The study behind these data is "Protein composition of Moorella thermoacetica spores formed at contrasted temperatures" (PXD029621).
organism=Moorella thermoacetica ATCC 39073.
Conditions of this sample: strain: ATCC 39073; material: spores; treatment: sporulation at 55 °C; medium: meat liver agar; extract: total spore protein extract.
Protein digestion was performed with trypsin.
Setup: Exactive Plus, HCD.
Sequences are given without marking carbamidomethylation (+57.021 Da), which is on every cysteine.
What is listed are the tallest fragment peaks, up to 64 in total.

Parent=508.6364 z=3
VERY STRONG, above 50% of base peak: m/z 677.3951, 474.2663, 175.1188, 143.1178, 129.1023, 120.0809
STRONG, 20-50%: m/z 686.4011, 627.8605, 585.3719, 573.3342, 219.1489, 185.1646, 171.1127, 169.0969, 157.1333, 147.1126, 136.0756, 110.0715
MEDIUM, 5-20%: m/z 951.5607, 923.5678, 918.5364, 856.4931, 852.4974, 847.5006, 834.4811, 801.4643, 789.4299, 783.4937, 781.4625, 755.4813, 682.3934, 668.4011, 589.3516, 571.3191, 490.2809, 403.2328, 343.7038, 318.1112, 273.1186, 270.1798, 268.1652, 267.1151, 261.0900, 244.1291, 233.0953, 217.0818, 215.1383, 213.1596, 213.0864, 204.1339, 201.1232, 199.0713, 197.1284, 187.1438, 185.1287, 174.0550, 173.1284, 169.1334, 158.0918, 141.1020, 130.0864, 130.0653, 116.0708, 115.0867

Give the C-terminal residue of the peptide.
R, that is, arginine.

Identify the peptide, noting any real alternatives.
GIVLREPSVVALDR, very strong, 99%

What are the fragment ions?
y1 at 175.1188; y3 at 403.2328; y4 at 474.2663; y5 at 573.3342; y8 at 856.4931; y10++ at 571.3191; y11++ at 627.8605; y12++ at 677.3951; b2 at 171.1127; b3 at 270.1798; b8 at 852.4974; b9 at 951.5607; y1-NH3 at 158.0918; y2-NH3 at 273.1186; b8-H2O at 834.4811; a2 at 143.1178; a9 at 923.5678; internal AL-CO at 157.1333; internal AL at 185.1287; internal IV-CO at 185.1646; internal IV at 213.1596

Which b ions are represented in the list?
b2, b3, b8 and b9.

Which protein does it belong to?
Cell shape-determining protein MreB (mreB, Q2RFY6), residues 25 to 38; number of other genes with the same peptide: 1.

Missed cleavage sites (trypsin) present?
1 in total, after R5.

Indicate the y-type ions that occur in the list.
y1, y3, y4, y5, y8, y10, y11 and y12.